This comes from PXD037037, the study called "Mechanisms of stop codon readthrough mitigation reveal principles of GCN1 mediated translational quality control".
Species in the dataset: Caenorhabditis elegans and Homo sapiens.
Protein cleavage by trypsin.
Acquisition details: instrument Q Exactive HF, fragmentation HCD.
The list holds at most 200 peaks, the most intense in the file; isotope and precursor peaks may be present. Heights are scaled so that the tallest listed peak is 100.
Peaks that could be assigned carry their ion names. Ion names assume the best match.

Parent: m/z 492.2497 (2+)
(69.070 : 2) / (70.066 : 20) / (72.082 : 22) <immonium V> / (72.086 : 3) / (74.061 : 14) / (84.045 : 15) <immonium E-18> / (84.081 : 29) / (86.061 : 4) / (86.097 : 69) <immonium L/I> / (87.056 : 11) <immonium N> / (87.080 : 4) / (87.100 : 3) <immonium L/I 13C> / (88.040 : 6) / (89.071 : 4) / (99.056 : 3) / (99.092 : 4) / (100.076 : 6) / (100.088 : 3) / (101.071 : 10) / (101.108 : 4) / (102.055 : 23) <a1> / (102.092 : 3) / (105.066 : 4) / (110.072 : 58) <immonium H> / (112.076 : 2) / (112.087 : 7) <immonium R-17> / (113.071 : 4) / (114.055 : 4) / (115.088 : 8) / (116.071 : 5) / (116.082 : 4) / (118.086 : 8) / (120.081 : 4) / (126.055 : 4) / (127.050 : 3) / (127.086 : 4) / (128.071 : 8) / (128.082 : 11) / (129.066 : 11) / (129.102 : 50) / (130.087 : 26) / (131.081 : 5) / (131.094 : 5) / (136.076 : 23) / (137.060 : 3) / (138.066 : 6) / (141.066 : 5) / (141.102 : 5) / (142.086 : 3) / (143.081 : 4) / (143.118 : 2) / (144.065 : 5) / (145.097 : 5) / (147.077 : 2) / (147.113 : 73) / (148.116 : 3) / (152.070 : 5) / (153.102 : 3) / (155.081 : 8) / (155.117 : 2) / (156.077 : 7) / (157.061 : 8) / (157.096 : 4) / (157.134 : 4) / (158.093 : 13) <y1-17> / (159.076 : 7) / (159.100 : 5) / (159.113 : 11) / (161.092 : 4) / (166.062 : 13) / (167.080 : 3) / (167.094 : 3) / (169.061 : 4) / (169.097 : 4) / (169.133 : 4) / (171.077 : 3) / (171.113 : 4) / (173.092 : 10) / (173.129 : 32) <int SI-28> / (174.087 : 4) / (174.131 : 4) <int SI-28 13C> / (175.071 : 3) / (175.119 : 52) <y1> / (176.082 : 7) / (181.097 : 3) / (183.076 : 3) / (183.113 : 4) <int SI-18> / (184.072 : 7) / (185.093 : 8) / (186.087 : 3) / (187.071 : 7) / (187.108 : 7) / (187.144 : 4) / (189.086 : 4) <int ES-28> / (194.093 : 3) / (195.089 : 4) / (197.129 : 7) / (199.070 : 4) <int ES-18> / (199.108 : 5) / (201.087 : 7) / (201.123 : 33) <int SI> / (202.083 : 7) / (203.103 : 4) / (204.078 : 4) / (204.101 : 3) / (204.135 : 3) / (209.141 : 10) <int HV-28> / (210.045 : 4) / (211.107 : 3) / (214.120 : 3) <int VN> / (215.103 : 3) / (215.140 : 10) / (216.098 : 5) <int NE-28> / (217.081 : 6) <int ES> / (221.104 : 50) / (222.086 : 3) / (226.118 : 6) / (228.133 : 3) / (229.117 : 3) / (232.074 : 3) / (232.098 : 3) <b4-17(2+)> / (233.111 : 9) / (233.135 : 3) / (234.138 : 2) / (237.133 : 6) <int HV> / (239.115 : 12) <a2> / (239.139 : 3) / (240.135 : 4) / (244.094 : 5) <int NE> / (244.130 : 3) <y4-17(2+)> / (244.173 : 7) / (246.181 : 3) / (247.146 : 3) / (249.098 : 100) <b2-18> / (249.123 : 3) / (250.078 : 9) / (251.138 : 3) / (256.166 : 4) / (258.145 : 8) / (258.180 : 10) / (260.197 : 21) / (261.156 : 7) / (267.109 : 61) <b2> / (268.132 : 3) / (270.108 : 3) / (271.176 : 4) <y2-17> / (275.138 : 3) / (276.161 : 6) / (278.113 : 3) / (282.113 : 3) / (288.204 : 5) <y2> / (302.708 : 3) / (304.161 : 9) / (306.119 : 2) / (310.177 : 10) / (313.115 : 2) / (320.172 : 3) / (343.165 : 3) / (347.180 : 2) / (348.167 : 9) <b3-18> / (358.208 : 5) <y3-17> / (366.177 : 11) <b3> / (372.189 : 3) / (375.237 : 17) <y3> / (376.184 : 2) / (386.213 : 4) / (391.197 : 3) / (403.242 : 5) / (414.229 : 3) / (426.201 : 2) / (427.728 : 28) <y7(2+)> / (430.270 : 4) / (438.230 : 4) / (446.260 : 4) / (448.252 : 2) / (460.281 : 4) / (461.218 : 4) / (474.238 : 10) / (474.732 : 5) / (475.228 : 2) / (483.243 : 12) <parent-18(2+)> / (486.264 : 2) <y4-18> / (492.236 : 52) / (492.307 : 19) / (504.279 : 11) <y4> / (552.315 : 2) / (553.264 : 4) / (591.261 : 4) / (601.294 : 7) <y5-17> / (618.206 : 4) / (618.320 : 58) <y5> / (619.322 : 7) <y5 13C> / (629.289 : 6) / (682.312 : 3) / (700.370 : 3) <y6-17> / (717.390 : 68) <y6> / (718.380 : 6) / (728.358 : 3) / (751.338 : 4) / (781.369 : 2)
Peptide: EHVNESIR 99%
Modified residues: none; Calculated monoisotopic mass: 982.4832 Da; Cleavages seen: 7 of 7; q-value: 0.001; Order not fixed by the main ion series: none